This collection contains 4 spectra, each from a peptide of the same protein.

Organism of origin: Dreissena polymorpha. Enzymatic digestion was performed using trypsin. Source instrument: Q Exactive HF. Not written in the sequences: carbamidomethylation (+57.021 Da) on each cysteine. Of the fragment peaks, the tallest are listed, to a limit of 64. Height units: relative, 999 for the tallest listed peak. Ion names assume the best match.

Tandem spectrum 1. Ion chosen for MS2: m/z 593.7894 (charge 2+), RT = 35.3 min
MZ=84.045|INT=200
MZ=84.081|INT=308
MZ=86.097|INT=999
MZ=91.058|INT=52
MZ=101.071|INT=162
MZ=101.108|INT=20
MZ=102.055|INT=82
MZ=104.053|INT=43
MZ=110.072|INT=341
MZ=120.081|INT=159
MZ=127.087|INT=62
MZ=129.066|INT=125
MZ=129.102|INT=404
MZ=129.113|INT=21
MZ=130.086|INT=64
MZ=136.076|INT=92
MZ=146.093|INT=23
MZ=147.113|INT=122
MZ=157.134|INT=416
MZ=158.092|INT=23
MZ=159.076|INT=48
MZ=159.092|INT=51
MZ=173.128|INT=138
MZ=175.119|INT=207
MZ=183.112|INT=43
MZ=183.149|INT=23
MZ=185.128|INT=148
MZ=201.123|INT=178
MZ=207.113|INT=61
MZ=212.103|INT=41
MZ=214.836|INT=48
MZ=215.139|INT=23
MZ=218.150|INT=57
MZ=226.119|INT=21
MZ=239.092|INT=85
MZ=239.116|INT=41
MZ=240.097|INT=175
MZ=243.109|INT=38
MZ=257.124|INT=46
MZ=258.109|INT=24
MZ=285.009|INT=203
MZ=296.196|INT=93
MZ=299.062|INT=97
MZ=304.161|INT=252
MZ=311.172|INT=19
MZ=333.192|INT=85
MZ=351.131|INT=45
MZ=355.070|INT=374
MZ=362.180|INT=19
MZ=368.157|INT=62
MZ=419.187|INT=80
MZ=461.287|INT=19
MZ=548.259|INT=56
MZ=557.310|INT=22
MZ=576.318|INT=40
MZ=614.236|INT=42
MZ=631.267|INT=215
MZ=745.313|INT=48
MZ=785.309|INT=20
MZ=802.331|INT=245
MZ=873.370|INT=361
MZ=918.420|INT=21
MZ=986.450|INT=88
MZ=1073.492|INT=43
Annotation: {"immonium E-H2O": 84.05, "immonium L/I": 86.10, "immonium E": 102.06, "immonium R": 129.11, "y1-NH3": 158.09, "a2": 173.13, "y1": 175.12, "b2-H2O": 183.11, "b2": 201.12, "internal AGN": 243.11, "b3-H2O": 296.20, "y2": 304.16, "y3": 419.19, "y5-NH3": 614.24, "y5": 631.27, "y6": 745.31, "y7-NH3": 785.31, "y7": 802.33, "y8": 873.37, "y9": 986.45, "y10": 1073.49}
Proposed sequence: LSIAGNPDDER (99%)

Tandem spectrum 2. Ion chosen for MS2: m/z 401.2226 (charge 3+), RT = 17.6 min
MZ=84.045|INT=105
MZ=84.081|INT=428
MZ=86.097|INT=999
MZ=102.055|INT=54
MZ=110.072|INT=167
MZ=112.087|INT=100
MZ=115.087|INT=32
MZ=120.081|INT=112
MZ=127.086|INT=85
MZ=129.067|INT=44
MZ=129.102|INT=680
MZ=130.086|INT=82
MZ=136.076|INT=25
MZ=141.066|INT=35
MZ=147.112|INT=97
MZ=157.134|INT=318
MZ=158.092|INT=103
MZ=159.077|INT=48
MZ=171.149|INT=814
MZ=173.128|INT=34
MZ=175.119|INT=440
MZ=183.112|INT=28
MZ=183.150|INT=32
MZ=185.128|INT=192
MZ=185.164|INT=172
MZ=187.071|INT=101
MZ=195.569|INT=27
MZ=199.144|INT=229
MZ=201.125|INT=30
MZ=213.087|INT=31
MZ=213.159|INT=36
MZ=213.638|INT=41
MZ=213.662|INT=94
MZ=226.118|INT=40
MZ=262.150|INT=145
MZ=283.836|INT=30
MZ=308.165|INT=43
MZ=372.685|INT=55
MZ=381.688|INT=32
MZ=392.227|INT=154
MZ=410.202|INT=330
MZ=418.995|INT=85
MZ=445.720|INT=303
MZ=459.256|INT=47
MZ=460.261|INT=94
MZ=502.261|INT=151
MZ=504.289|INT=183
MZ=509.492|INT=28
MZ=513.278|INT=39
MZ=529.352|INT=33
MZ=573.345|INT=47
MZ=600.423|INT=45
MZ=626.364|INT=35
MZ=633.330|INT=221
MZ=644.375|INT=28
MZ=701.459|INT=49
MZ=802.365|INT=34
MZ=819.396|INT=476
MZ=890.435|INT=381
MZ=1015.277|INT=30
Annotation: {"immonium E-H2O": 84.05, "immonium K-NH3": 84.08, "immonium L/I": 86.10, "immonium E": 102.06, "immonium R-NH3": 112.09, "internal AG": 129.07, "internal LA-CO": 157.13, "y1-NH3": 158.09, "internal GE-CO": 159.08, "a2": 171.15, "y1": 175.12, "internal LA": 185.13, "internal VL-CO": 185.16, "internal GE": 187.07, "b2": 199.14, "internal VL": 213.16, "y2": 262.15, "y5-H2O²⁺": 308.17, "y6-H2O²⁺": 372.69, "y6²⁺": 381.69, "y7²⁺": 410.20, "y8²⁺": 445.72, "y9²⁺": 502.26, "y4": 504.29, "y5": 633.33, "y7-NH3": 802.37, "y7": 819.40, "y8": 890.44}
Proposed sequence: VVLAGEENKSR (99%)

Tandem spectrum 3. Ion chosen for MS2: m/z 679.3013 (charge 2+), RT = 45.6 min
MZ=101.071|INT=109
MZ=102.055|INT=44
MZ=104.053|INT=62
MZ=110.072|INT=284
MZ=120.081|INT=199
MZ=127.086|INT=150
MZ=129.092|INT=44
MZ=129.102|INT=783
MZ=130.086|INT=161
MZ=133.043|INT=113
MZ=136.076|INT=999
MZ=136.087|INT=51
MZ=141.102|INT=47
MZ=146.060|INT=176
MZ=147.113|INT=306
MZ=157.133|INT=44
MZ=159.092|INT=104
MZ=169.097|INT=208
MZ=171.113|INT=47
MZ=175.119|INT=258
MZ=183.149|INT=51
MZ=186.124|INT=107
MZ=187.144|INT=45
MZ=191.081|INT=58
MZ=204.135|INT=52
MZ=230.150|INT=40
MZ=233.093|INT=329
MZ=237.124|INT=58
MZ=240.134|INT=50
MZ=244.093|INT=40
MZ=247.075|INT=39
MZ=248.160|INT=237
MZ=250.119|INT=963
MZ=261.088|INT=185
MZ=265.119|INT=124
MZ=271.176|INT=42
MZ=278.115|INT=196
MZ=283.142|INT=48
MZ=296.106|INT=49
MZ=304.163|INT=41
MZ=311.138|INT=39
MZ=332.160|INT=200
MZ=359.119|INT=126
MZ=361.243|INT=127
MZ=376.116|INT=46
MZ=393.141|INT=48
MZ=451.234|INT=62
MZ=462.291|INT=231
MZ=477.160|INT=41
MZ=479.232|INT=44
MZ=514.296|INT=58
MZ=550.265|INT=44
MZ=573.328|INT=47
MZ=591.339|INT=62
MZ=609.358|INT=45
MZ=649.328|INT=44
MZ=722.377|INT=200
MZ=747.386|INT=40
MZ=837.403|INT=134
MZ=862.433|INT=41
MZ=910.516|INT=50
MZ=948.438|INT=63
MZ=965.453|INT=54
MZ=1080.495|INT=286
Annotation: {"immonium Q": 101.07, "immonium E": 102.06, "immonium M": 104.05, "y1-H2O": 129.10, "y1-NH3": 130.09, "immonium Y": 136.08, "y1": 147.11, "y2-H2O": 230.15, "internal DQ": 244.09, "internal DM": 247.08, "y2": 248.16, "a2": 250.12, "b2-NH3": 261.09, "b2": 278.12, "internal DQD": 359.12, "y3": 361.24, "b3-NH3": 376.12, "b3": 393.14, "y4": 462.29, "y5-H2O": 573.33, "y5": 591.34, "y6": 722.38, "y7": 837.40, "y8-NH3": 948.44, "y8": 965.45, "y9": 1080.50}
Proposed sequence: NYDQDMETLTK (99%)

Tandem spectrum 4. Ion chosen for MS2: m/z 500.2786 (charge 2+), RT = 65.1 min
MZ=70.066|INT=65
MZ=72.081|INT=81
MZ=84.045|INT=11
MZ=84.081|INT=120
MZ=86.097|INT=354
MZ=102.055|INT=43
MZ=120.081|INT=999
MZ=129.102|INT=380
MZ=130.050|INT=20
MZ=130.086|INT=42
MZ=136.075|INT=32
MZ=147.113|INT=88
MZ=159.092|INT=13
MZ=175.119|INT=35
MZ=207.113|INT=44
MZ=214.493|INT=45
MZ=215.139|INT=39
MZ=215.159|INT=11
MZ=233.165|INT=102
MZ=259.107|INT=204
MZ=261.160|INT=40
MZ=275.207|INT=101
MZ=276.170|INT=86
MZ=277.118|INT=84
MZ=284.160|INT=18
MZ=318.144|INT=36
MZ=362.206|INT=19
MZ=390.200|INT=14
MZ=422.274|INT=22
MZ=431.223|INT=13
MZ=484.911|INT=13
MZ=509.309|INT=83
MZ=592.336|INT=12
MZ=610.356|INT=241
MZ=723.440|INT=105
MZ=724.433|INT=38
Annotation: {"immonium K-NH3": 84.08, "immonium L/I": 86.10, "a1": 102.06, "immonium F": 120.08, "y1-H2O": 129.10, "b1": 130.05, "y1-NH3": 130.09, "y1": 147.11, "internal LT": 215.14, "internal FL-CO": 233.17, "b2-H2O": 259.11, "internal FL": 261.16, "y2": 275.21, "internal FK": 276.17, "b2": 277.12, "a3": 362.21, "b3": 390.20, "y3": 422.27, "y4": 509.31, "y5": 610.36, "y6": 723.44}
Proposed sequence: (+42.01)-SFLTSFKK (99%)

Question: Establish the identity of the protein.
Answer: Protein kinase domain-containing protein (DPMN_067471, A0A9D4BTK8).

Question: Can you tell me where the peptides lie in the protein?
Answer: SFLTSFKK (2-9), VVLAGEENKSR (891-901), NYDQDMETLTK (953-963), LSIAGNPDDER (1172-1182).

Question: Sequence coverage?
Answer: That is 41 of 1267 residues, so 3%.